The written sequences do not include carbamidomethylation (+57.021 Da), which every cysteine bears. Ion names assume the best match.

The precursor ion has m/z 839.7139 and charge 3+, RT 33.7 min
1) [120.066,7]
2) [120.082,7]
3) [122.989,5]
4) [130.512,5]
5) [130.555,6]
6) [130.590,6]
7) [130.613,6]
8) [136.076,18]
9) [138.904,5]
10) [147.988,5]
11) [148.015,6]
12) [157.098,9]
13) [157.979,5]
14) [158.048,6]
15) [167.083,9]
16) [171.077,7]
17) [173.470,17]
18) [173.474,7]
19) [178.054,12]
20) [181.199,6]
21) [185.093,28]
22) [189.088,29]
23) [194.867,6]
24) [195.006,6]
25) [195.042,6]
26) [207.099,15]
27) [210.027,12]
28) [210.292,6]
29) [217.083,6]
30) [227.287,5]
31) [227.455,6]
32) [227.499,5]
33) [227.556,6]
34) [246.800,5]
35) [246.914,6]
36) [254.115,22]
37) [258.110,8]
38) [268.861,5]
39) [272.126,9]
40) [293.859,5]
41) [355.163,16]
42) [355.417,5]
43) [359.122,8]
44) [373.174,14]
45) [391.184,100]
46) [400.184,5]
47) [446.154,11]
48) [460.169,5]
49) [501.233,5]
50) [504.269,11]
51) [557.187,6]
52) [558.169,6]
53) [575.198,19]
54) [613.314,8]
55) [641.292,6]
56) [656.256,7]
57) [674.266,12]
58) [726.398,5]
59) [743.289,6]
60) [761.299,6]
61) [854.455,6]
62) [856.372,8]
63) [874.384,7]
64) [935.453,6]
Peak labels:
mz,ion
120.07,y1 +T
207.10,y2 +S
391.18,y4 +PS
504.27,y5 +L
217.08,b2 +DT
446.15,b4 +ND
575.20,b5 +E
674.27,b6 +V
761.30,b7 +S
874.38,b8 +L
373.17,y4-H2O
557.19,b5-H2O
558.17,b5-NH3
656.26,b6-H2O
743.29,b7-H2O
856.37,b8-H2O
189.09,a2
157.10,internal PS-CO
167.08,internal PS-H2O
185.09,internal PS
254.12,internal PSS-H2O
272.13,internal PSS
359.12,internal NDE
400.18,internal NPTS
460.17,internal TNDE
501.23,internal PTSNT
120.08,F immonium
136.08,Y immonium
Sequence: DTNDEVSLFGNPTSNTSAYLPSST
Estimated probability: 0.90
Matched intensity: 62%
Cleavages seen: 10 of 23
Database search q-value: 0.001
From protein: S-layer protein (KsCSTR_09970, A0A6G7GLF5)
Position in protein: 394-417
Precursor neutral mass: 2516.120 Da

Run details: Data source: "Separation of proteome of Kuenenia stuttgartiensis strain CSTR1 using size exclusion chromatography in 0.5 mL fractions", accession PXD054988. Derived from Candidatus Kuenenia stuttgartensis. Conditions of this sample: run type: fraction series; strain: CSTR1; material: cell extract; extract: size exclusion fraction F4 (0.5 mL); fraction: F4. Protease: trypsin. Run on Orbitrap Fusion, fragmented with HCD.